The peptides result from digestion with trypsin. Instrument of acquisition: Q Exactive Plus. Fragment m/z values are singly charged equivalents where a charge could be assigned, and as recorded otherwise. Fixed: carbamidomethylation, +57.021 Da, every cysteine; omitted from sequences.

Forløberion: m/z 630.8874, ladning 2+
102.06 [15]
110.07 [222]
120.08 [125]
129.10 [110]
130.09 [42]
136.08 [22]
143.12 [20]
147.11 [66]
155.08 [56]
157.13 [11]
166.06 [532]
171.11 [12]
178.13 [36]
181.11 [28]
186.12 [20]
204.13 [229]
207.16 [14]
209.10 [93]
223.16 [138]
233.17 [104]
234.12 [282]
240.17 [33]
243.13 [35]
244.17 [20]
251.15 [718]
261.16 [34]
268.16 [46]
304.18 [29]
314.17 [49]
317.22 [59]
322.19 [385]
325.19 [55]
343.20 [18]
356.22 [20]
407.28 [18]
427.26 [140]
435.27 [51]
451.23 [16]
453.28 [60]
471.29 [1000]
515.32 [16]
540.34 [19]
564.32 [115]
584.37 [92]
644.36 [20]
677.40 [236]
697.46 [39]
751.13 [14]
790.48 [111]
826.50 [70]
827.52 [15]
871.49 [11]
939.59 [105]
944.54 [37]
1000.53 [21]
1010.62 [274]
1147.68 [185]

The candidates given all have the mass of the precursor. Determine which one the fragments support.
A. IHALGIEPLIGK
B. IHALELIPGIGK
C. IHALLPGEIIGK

It is B, IHALELIPGIGK.

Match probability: 0.99
Annotation:
y1	147.11
y2	204.13
y3	317.22
y5	471.29
y6	584.37
y7	697.46
y8	826.50
y9	939.59
y10	1010.62
y11	1147.68
b2	251.15
b3	322.19
b4	435.27
b5	564.32
b6	677.40
b7	790.48
y1-H2O	129.10
y1-NH3	130.09
y2-H2O	186.12
b3-H2O	304.18
a2	223.16
a4	407.28
internal GI-CO	143.12
internal PG	155.08
internal GI	171.11
internal HA-CO	181.11
internal HA	209.10
internal LE	243.13
internal IPG	268.16
internal ALE	314.17
internal PGIG	325.19
internal LEL	356.22
internal ALEL	427.26
internal HALE	451.23
imm(E)	102.06
imm(H)	110.07